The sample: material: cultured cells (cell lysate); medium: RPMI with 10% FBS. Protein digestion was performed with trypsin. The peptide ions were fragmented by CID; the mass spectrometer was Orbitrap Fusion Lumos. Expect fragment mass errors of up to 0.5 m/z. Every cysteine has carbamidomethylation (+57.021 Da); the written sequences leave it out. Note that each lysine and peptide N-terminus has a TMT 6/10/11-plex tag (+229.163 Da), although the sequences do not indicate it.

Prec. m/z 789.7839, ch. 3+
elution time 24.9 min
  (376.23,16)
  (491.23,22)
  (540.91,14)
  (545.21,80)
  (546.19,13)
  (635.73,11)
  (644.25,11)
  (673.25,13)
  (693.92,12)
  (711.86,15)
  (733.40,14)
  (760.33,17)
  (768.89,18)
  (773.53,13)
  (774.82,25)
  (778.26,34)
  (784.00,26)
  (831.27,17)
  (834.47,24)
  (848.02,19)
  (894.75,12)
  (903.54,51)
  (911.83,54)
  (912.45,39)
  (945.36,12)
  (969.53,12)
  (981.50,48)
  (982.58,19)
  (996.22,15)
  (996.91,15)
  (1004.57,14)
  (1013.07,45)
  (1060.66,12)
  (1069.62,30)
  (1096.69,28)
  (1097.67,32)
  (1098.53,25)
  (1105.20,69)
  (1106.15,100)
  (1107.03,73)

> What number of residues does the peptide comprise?
15 residues in total.

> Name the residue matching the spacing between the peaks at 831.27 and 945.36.
The two peaks differ by 114.09; this matches asparagine (N), residue mass 114.04.

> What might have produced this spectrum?
1) LSDQSANNNNVFTKK (99%)

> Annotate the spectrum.
376.23: y1, 491.23: y4^2+, 540.91: y5^2+, 545.21: b3, 546.19: b3 isotope, 644.25: b10^2+, 673.25: b4, 693.92: b11^2+, 711.86: y8^2+, 733.40: y2, 760.33: b5, 768.89: y9^2+, 784.00: precursor-18^3+, 831.27: b6, 834.47: y3, 848.02: y11^2+, 911.83: y12^2+, 945.36: b7, 969.53: y13^2+, 981.50: y4, 982.58: y4 isotope, 996.91: b14^2+, 1013.07: y14^2+